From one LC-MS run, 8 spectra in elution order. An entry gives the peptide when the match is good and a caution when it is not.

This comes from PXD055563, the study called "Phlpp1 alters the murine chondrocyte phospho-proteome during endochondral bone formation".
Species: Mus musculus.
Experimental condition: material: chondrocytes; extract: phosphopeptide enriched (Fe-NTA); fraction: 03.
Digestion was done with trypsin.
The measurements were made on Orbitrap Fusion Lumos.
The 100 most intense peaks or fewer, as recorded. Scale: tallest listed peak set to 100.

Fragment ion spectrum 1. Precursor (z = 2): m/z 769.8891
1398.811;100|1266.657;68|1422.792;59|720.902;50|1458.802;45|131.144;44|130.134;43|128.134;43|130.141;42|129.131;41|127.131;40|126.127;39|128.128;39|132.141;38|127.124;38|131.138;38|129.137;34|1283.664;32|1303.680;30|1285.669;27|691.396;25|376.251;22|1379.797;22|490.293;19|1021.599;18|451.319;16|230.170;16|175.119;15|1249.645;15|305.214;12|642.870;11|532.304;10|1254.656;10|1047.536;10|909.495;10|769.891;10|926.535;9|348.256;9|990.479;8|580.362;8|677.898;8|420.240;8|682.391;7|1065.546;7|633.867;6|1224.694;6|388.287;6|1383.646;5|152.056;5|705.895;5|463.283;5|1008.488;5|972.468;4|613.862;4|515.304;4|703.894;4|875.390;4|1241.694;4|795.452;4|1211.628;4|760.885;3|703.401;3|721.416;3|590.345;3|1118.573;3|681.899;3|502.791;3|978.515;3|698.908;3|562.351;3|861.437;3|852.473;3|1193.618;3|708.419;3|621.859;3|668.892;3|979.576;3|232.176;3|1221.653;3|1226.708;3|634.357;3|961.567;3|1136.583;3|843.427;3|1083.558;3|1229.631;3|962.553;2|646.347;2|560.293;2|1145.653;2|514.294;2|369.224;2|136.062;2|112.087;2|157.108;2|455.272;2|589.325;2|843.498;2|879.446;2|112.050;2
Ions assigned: 451.319 (y1 +K(+304.21)), 580.362 (y2 +E), 708.419 (y3 +Q), 795.452 (y4 +S), 852.473 (y5 +G), 909.495 (y6 +G), 376.251 (b1 +(+304.21)-A), 463.283 (b2 +S), 562.351 (y2-H2O), 691.396 (y3-NH3), 978.515 (y7-H3PO4), 1065.546 (y8-H3PO4), 532.304 (b3-H3PO4), 589.325 (b4-H3PO4), 646.347 (b5-H3PO4), 861.437 (b7-H3PO4), 990.479 (b8-H3PO4), 348.256 (a1), 720.902 (precursor-H3PO4²⁺), 760.885 (precursor-H2O²⁺), 769.891 (precursor²⁺), 305.214 (intact tag), 126.127 (reporter ion), 127.124 (reporter ion), 127.131 (reporter ion), 128.128 (reporter ion), 128.134 (reporter ion), 129.131 (reporter ion), 129.137 (reporter ion), 130.134 (reporter ion), 130.141 (reporter ion), 131.138 (reporter ion), 131.144 (reporter ion), 132.141 (reporter ion)
Suggested sequence: (+304.21)-ASS(+79.97)GGSQEK(+304.21), almost certain, 99%

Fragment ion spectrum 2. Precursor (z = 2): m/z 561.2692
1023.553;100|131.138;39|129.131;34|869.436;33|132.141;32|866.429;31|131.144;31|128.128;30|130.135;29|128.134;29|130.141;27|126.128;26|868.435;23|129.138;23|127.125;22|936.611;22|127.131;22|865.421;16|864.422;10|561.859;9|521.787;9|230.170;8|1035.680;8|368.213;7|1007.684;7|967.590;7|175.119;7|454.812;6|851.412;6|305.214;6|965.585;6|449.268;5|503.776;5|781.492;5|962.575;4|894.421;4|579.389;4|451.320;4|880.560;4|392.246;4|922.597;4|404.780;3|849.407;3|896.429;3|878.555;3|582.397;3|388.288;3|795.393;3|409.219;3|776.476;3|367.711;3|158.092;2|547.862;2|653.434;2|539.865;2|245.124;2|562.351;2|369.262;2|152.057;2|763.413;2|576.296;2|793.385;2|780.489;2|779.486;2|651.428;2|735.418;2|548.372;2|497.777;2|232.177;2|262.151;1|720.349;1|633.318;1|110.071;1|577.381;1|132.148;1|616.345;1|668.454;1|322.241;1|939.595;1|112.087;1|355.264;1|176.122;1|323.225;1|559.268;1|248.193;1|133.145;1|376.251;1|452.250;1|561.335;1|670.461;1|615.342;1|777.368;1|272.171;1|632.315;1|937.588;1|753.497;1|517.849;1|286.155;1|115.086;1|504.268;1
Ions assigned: 175.119 (y1 +R), 262.151 (y2 +S), 409.219 (y3 +F), 392.246 (b1 +(+304.21)-S), 449.268 (b2 +G), 158.092 (y1-NH3), 245.124 (y2-NH3), 632.315 (y6-H3PO4), 615.342 (b4-H3PO4), 112.087 (Imm-R-NH3), 305.214 (intact tag), 126.128 (reporter ion), 127.125 (reporter ion), 127.131 (reporter ion), 128.128 (reporter ion), 128.134 (reporter ion), 129.131 (reporter ion), 129.138 (reporter ion), 130.135 (reporter ion), 130.141 (reporter ion), 131.138 (reporter ion), 131.144 (reporter ion), 132.141 (reporter ion), 132.148 (reporter ion), 133.145 (reporter ion), 176.122 (y1+i)
Suggested sequence: (+304.21)-SGPS(+79.97)FSR, highly likely, 90%

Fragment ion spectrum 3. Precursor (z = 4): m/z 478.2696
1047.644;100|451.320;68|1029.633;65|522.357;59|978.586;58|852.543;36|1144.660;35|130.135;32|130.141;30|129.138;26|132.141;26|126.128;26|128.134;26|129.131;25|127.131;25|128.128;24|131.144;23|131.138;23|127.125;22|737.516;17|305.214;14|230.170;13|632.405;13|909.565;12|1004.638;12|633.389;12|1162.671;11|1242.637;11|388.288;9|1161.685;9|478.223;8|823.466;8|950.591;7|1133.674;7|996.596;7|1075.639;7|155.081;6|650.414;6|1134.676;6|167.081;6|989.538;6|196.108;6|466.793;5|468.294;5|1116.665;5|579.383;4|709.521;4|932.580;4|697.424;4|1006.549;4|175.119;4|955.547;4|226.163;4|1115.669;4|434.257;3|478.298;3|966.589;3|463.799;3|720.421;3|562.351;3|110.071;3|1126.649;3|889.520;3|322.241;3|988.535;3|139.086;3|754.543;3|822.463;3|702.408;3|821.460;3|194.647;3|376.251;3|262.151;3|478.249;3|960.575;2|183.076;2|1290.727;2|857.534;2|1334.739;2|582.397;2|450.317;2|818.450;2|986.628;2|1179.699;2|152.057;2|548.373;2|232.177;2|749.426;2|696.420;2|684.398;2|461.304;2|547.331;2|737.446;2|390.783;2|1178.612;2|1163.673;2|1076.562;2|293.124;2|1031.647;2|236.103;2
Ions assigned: 451.320 (y1 +K(+304.21)), 226.163 (y1²⁺), 522.357 (y2 +A), 650.414 (y3 +Q), 737.446 (y4 +S), 737.516 (b1 +(+304.21)-K(+304.21)), 852.543 (b2 +D), 909.565 (b3 +G), 1076.562 (b4 +S(+79.97)), 632.405 (y3-H2O), 633.389 (y3-NH3), 720.421 (y4-NH3), 978.586 (b4-H3PO4), 1075.639 (b5-H3PO4), 1162.671 (b6-H3PO4), 1242.637 (b6-H2O), 1290.727 (b7-H3PO4), 709.521 (a1), 305.214 (intact tag), 126.128 (reporter ion), 127.125 (reporter ion), 127.131 (reporter ion), 128.128 (reporter ion), 128.134 (reporter ion), 129.131 (reporter ion), 129.138 (reporter ion), 130.135 (reporter ion), 130.141 (reporter ion), 131.138 (reporter ion), 131.144 (reporter ion), 132.141 (reporter ion), 1163.673 (b6-H3PO4+i)
Suggested sequence: (+304.21)-K(+304.21)DGS(+79.97)PSQAK(+304.21), almost certain, 98%

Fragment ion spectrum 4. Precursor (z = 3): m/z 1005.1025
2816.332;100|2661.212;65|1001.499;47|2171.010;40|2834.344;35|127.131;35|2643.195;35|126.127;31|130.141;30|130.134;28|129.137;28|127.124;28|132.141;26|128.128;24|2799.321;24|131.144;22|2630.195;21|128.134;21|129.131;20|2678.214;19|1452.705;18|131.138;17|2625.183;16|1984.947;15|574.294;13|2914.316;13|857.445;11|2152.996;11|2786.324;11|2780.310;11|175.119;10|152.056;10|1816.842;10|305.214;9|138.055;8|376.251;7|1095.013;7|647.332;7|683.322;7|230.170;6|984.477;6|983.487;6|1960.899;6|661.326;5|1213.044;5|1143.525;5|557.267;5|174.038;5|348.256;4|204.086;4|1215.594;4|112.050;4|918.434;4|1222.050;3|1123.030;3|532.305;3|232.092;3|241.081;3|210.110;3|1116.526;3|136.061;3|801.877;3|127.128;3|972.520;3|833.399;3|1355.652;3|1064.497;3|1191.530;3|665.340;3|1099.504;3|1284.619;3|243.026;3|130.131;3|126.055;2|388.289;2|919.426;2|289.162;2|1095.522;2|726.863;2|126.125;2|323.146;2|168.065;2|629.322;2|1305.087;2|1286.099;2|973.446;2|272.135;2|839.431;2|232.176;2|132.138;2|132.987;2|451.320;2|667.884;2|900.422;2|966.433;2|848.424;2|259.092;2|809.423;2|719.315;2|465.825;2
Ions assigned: 175.119 (y1 +R), 289.162 (y2 +N), 574.294 (y5 +PST), 661.326 (y6 +S), 857.445 (y8 +PV), 1001.499 (y10 +GS), 1116.526 (y11 +D), 1215.594 (y12 +V), 376.251 (b1 +(+304.21)-A), 272.135 (y2-NH3), 557.267 (y5-NH3), 839.431 (y8-H2O), 983.487 (y10-H2O), 984.477 (y10-NH3), 1099.504 (y11-NH3), 1284.619 (y13-H3PO4), 1355.652 (y14-H3PO4), 1452.705 (y15-H3PO4), 726.863 (y15-H3PO4²⁺), 848.424 (y17-H3PO4²⁺), 1984.947 (y20-H3PO4), 2171.010 (y22-H3PO4), 1143.525 (y23-H3PO4²⁺), 532.305 (b3-H3PO4), 647.332 (b4-H3PO4), 833.399 (b6-H3PO4), 683.322 (b11-H3PO4²⁺), 348.256 (a1), 305.214 (intact tag), 126.125 (reporter ion), 126.127 (reporter ion), 127.124 (reporter ion), 127.128 (reporter ion), 127.131 (reporter ion), 128.128 (reporter ion), 128.134 (reporter ion), 129.131 (reporter ion), 129.137 (reporter ion), 130.131 (reporter ion), 130.134 (reporter ion), 130.141 (reporter ion), 131.138 (reporter ion), 131.144 (reporter ion), 132.138 (reporter ion), 132.141 (reporter ion)
Suggested sequence: (+304.21)-ASS(+79.97)DGEGTMSRPAS(+79.97)VDGSPVSPSTNR, more likely than not, 65%; (+304.21)-AS(+79.97)SDGEGTMSRPAS(+79.97)VDGSPVSPSTNR, less likely, 30%

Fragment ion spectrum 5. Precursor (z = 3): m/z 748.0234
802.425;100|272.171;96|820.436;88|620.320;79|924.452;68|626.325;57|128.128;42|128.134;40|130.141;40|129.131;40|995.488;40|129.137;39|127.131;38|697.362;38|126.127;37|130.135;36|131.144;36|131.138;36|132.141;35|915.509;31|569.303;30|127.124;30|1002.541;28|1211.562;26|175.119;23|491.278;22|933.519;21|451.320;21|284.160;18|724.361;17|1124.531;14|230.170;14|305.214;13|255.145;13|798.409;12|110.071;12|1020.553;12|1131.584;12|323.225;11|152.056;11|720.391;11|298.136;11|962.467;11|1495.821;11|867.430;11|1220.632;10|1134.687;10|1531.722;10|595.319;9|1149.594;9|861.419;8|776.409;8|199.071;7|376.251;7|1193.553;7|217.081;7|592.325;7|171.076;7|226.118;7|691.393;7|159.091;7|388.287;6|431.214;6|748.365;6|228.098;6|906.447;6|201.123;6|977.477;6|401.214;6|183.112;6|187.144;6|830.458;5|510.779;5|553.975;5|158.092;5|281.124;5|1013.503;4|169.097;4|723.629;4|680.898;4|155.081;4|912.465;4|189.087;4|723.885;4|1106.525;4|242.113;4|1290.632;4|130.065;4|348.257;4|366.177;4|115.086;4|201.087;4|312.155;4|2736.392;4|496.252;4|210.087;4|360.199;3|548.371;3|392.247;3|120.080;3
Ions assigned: 175.119 (y1 +R), 272.171 (y2 +P), 401.214 (y3 +E), 569.303 (y5 +PA), 626.325 (y6 +G), 697.362 (y7 +A), 798.409 (y8 +T), 376.251 (b1 +(+304.21)-A), 491.278 (b2 +D), 620.320 (b3 +E), 820.436 (b5 +VT), 933.519 (b6 +L), 1020.553 (b7 +S), 1149.594 (b8 +E), 1220.632 (b9 +A), 158.092 (y1-NH3), 255.145 (y2-NH3), 867.430 (y9-H3PO4), 924.452 (y10-H3PO4), 995.488 (y11-H3PO4), 1124.531 (y12-H3PO4), 1211.562 (y13-H3PO4), 802.425 (b5-H2O), 915.509 (b6-H2O), 1002.541 (b7-H2O), 1131.584 (b8-H2O), 348.257 (a1), 592.325 (a3), 155.081 (int GP), 169.097 (int PA), 183.112 (int VT-H2O), 189.087 (int SE-CO), 199.071 (int SE-H2O), 201.087 (int EA), 201.123 (int VT), 217.081 (int SE), 226.118 (int AGP), 431.214 (int TLSE), 305.214 (intact tag), 126.127 (reporter ion), 127.124 (reporter ion), 127.131 (reporter ion), 128.128 (reporter ion), 128.134 (reporter ion), 129.131 (reporter ion), 129.137 (reporter ion), 130.135 (reporter ion), 130.141 (reporter ion), 131.138 (reporter ion), 131.144 (reporter ion), 132.141 (reporter ion)
Suggested sequence: (+304.21)-ADEVTLSEAGS(+79.97)TAGPAEPR, almost certain, 99%

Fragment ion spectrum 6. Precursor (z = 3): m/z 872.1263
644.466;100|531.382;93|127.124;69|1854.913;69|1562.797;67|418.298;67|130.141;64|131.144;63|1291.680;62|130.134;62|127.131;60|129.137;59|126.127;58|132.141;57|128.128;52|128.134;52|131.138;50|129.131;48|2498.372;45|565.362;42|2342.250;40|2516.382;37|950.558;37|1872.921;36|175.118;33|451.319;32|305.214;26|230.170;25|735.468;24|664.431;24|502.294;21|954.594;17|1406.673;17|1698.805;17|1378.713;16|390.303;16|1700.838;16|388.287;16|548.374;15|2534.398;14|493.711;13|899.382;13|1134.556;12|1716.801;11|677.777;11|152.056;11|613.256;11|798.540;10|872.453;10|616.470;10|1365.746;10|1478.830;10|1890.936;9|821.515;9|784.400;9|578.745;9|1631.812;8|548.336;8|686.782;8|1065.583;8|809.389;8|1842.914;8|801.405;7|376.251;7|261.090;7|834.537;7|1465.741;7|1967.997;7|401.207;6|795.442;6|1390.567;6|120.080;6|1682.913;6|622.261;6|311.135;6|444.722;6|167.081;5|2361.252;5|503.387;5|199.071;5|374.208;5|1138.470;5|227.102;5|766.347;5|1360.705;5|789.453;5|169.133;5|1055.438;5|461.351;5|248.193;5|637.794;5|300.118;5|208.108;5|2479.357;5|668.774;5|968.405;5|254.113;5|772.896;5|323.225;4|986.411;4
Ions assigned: 175.118 (y1 +R), 821.515 (y4 +VK(+304.21)D), 950.558 (y5 +E), 1065.583 (y6 +D), 1291.680 (y8 +PE), 1378.713 (y9 +S), 1465.741 (y10 +S), 1562.797 (y11 +P), 418.298 (b1 +(+304.21)-L), 531.382 (b2 +L), 644.466 (b3 +L), 798.540 (b5 +PG), 1360.705 (y9-H2O), 772.896 (y11-H2O²⁺), 1631.812 (y12-H3PO4), 1872.921 (y15-H3PO4), 954.594 (b7-H3PO4), 390.303 (a1), 503.387 (a2), 616.470 (a3), 227.102 (int PE), 548.336 (int K(+304.21)D), 305.214 (intact tag), 126.127 (reporter ion), 127.124 (reporter ion), 127.131 (reporter ion), 128.128 (reporter ion), 128.134 (reporter ion), 129.131 (reporter ion), 129.137 (reporter ion), 130.134 (reporter ion), 130.141 (reporter ion), 131.138 (reporter ion), 131.144 (reporter ion), 132.141 (reporter ion)
Suggested sequence: (+304.21)-LLLPGSS(+79.97)PSSPEDEVK(+304.21)DR, more likely than not, 80%; (+304.21)-LLLPGS(+79.97)SPSSPEDEVK(+304.21)DR, less likely, 15%

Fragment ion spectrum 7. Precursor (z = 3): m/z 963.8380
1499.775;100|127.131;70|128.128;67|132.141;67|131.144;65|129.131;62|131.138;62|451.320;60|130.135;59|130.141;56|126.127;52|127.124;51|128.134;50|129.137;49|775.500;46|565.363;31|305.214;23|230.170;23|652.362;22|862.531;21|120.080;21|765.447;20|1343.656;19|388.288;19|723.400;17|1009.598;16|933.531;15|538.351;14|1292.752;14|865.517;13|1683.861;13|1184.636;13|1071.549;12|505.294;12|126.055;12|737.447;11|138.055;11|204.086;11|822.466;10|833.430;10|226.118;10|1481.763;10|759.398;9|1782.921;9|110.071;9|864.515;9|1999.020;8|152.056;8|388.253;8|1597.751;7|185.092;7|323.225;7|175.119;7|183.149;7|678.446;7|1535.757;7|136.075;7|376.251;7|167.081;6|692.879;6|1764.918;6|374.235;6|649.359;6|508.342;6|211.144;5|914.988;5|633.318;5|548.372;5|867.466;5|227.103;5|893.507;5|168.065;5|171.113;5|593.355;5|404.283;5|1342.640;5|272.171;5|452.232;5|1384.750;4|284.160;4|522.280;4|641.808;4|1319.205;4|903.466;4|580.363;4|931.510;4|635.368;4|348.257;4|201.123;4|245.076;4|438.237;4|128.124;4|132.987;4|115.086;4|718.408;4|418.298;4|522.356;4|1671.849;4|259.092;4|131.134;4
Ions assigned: 451.320 (y1 +K(+304.21)), 565.363 (y2 +N), 678.446 (y3 +L), 775.500 (y4 +P), 388.253 (y4²⁺), 862.531 (y5 +S), 1009.598 (y6 +F), 1292.752 (y9 +PSV), 641.808 (b9²⁺), 1597.751 (b12 +LSD), 633.318 (b4-H3PO4), 903.466 (b6-H3PO4), 452.232 (b6-H3PO4²⁺), 1071.549 (b8-H3PO4), 1184.636 (b9-H3PO4), 649.359 (b10-H3PO4²⁺), 1384.750 (b11-H3PO4), 692.879 (b11-H3PO4²⁺), 1499.775 (b12-H3PO4), 1683.861 (b14-H3PO4), 1782.921 (b15-H3PO4), 167.081 (int PS-H2O), 183.149 (int PL-CO), 185.092 (int PS), 201.123 (int LS), 211.144 (int PL), 284.160 (int PSV), 120.080 (Imm-F), 305.214 (intact tag), 126.127 (reporter ion), 127.124 (reporter ion), 127.131 (reporter ion), 128.124 (reporter ion), 128.128 (reporter ion), 128.134 (reporter ion), 129.131 (reporter ion), 129.137 (reporter ion), 130.135 (reporter ion), 130.141 (reporter ion), 131.134 (reporter ion), 131.138 (reporter ion), 131.144 (reporter ion), 132.141 (reporter ion)
Suggested sequence: (+304.21)-S(+79.97)GSDRNPAILSDPSVFSPLNK(+304.21), about even, 60%; (+304.21)-SGS(+79.97)DRNPAILSDPSVFSPLNK(+304.21), about even, 40%

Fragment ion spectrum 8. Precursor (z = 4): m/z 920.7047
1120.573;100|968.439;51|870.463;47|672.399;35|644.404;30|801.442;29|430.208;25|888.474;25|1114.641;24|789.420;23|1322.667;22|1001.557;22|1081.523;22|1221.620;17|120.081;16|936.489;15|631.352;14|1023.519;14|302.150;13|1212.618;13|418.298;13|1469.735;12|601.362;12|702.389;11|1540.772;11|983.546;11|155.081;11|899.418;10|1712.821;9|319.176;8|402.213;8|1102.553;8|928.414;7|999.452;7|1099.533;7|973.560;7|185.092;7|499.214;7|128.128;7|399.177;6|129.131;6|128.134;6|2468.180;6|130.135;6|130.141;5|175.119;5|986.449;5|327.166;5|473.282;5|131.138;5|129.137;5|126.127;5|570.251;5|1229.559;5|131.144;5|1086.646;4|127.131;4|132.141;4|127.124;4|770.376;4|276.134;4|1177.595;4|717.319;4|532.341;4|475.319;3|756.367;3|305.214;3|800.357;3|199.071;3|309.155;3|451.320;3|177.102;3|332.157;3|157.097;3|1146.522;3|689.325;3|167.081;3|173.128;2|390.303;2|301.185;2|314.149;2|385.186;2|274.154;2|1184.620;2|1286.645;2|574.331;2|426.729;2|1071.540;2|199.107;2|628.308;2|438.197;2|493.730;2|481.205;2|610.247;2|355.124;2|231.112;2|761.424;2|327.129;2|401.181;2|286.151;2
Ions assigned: 175.119 (y1 +R), 473.282 (y4 +GLQ), 574.331 (y5 +T), 631.352 (y6 +G), 702.389 (y7 +A), 789.420 (y8 +S), 936.489 (y9 +F), 1023.519 (y10 +S), 1120.573 (y11 +P), 1221.620 (y12 +T), 1322.667 (y13 +T), 1469.735 (y14 +F), 1540.772 (y15 +A), 1712.821 (y17 +GD), 2468.180 (y24), 418.298 (b1 +(+304.21)-L), 475.319 (b2 +G), 532.341 (b3 +G), 770.376 (b5 +S(+79.97)A), 899.418 (b6 +E), 986.449 (b7 +S), 1099.533 (b8 +L), 1212.618 (b9 +I), 286.151 (y2-NH3), 1102.553 (y11-H2O), 601.362 (b4-H3PO4), 672.399 (b5-H3PO4), 801.442 (b6-H3PO4), 888.474 (b7-H3PO4), 968.439 (b7-H2O), 1001.557 (b8-H3PO4), 1081.523 (b8-H2O), 1114.641 (b9-H3PO4), 390.303 (a1), 1071.540 (a8), 1184.620 (a9), 155.081 (int PG), 157.097 (int PS-CO), 167.081 (int PS-H2O), 185.092 (int PS), 199.107 (int PT), 276.134 (int FQ), 302.150 (int PGF), 309.155 (int QPT-H2O), 327.166 (int QPT), 430.208 (int PGFQ), 499.214 (int PTQGD), 570.251 (int PTQGDA), 628.308 (int PGFQPT), 120.081 (Imm-F), 305.214 (intact tag), 126.127 (reporter ion), 127.124 (reporter ion), 127.131 (reporter ion), 128.128 (reporter ion), 128.134 (reporter ion), 129.131 (reporter ion), 129.137 (reporter ion), 130.135 (reporter ion), 130.141 (reporter ion), 131.138 (reporter ion), 131.144 (reporter ion), 132.141 (reporter ion)
Suggested sequence: (+304.21)-LGGS(+79.97)AESLIPGFQPTQGDAFTTPSFSAGTGLQR, almost certain, 99%